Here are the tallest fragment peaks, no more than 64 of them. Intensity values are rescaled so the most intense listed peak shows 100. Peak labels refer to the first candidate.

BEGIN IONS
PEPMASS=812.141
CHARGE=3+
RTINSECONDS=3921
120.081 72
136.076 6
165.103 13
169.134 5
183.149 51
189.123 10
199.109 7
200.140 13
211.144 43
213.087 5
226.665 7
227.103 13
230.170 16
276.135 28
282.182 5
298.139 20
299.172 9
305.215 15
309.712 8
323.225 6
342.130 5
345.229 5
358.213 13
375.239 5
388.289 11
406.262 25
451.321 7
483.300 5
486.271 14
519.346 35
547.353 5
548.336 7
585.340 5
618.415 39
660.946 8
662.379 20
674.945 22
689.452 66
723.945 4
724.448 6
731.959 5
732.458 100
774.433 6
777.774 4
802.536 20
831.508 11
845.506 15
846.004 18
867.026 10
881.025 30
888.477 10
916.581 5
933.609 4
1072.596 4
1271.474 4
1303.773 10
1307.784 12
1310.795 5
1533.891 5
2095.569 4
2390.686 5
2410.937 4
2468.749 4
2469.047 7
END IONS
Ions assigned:
y2: 189.12
b1: 406.26
b2: 519.35
b3: 618.42
b4: 689.45
b5: 802.54
b6: 916.58
b7^2+: 674.95
b8^2+: 732.46
b10^2+: 845.51
b11^2+: 881.03
y3-18: 299.17
b8-17^2+: 723.95
internal PI-28: 183.15
internal PE-28: 199.11
internal PI: 211.14
internal DP: 213.09
internal PE: 227.10
internal FQ: 276.14
internal API: 282.18
internal PEA: 298.14
internal DPE: 342.13
internal PIF: 358.21
internal PIFQ: 486.27
internal NK(tmtpro): 547.35
internal K(tmtpro)D: 548.34
internal PIFQV: 585.34
internal NK(tmtpro)D: 662.38
internal K(tmtpro)DPE: 774.43
imm(F): 120.08
tag ion: 305.22
b8-17^2+ isotope: 724.45
b10^2+ isotope: 846.00
Peptide: (tmtpro)-TIVAINK(tmtpro)DPEAPIFQVA (prob. 99%)
Elemental formula: C100[13C]14H186N22[15N]4O31 | Calculated monoisotopic mass: 2433.4128 Da | Matched intensity: 77% | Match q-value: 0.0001 | Source protein: Electron transfer flavoprotein subunit alpha, mitochondrial (ETFA, P13804) | Location: 295-311 | Measured neutral mass: 2433.401 Da | Peptide ends: one end was not made by the enzyme | Order taken from the database: P9-E10, P12-Q15, V16-A17

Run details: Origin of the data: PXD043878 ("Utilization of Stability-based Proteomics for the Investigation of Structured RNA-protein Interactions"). Source species: Homo sapiens. Conditions of this sample: strain: LNCaP; material: nuclear lysate. The sample was digested using trypsin. The peptide ions were fragmented by HCD; the mass spectrometer was Orbitrap Exploris 480.